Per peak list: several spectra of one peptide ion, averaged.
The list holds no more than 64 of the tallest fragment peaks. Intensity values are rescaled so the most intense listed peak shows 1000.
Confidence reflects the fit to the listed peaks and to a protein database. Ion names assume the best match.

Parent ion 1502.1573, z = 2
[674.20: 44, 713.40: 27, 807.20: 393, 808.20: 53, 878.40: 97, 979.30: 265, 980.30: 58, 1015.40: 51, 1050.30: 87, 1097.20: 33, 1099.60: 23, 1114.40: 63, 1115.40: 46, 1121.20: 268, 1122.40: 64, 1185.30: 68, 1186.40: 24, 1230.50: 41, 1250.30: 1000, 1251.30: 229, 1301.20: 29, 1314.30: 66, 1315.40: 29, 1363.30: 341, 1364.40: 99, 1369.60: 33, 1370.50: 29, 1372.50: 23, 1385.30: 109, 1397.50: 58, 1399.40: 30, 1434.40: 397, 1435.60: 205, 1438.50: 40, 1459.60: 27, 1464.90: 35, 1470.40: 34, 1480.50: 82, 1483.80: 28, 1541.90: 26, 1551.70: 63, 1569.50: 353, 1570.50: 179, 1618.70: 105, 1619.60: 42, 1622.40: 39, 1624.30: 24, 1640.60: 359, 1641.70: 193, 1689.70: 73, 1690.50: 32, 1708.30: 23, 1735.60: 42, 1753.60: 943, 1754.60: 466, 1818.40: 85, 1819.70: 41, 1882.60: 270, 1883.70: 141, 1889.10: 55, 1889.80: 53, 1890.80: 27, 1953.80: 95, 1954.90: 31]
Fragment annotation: 807.20 = y8, 808.20 = y8 M+1, 878.40 = y9, 979.30 = y10, 980.30 = y10 M+1, 1015.40 = b10, 1050.30 = y11, 1114.40 = b11, 1115.40 = b11 M+1, 1121.20 = y12, 1185.30 = b12, 1186.40 = b12 M+1, 1250.30 = y13, 1251.30 = y13 M+1, 1314.30 = b13, 1315.40 = b13 M+1, 1363.30 = y14, 1364.40 = y14 M+1, 1385.30 = b14, 1434.40 = y15, 1435.60 = y15 M+1, 1480.50 = b15-H2O, 1551.70 = b16-H2O, 1569.50 = b16, 1570.50 = b16 M+1, 1618.70 = y17, 1619.60 = y17 M+1, 1640.60 = b17, 1641.70 = b17 M+1, 1689.70 = y18, 1690.50 = y18 M+1, 1735.60 = b18-H2O, 1753.60 = b18, 1754.60 = b18 M+1, 1818.40 = y19, 1882.60 = b19, 1883.70 = b19 M+1, 1889.80 = y20, 1890.80 = y20 M+1, 1953.80 = b20, 1954.90 = b20 M+1
Plausible peptides: {"EGAVVDEDAEVAEALAALEAATAGEDADDAD": "90%"}
Modified residues: none
Bond coverage: 13 of 30
From protein: PDCD10 and GCKIII kinases-associated protein 1 (Pgcka1, Q6AYA8)
Residues: 283-313
Species: Rattus norvegicus

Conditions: Source organism: Rattus norvegicus. Fragmented by CID. Fragment tolerance: 0.5 m/z.